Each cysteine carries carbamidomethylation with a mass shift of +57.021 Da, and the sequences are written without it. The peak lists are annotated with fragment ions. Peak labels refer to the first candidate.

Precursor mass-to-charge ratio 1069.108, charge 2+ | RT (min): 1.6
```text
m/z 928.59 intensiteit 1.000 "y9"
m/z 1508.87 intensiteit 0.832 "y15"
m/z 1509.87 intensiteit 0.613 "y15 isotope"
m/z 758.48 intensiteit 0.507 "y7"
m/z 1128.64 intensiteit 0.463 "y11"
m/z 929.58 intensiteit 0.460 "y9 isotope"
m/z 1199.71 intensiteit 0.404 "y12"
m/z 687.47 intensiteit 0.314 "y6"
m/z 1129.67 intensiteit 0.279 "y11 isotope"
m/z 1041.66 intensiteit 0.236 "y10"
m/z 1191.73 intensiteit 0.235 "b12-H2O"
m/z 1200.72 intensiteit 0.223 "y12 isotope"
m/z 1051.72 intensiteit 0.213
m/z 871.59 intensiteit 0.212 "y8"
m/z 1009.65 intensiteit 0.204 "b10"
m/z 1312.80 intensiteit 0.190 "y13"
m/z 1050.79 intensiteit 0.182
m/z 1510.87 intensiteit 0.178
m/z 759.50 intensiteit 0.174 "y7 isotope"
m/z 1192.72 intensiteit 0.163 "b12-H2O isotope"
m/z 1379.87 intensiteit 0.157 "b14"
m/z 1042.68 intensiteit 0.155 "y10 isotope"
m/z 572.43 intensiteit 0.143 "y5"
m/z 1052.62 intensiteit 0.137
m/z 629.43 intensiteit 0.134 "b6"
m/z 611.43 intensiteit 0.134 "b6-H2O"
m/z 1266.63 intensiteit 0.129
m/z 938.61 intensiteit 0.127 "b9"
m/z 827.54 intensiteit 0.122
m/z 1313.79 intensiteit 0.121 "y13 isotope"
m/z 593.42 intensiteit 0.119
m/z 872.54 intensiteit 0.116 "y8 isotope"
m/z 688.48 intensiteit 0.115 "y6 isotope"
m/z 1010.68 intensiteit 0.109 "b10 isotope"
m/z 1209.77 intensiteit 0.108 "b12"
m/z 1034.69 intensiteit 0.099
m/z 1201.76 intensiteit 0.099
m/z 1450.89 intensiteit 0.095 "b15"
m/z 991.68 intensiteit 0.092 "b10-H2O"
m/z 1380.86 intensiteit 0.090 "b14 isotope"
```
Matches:
1) LTTAELPVLASLGIADAQVVR	near certain, 99%
Elemental formula: C95H165N25O30; Explained intensity: 87%; Cleavages seen: 10 of 20; Residues the ladder does not order: L1-L6, P7-V8, A17-R21

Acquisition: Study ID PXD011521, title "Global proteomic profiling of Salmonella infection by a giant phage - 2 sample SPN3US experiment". Peptides were generated by digestion with trypsin. Measurements were performed with LTQ Orbitrap Velos as the instrument. Fragment tolerance: 0.5 m/z.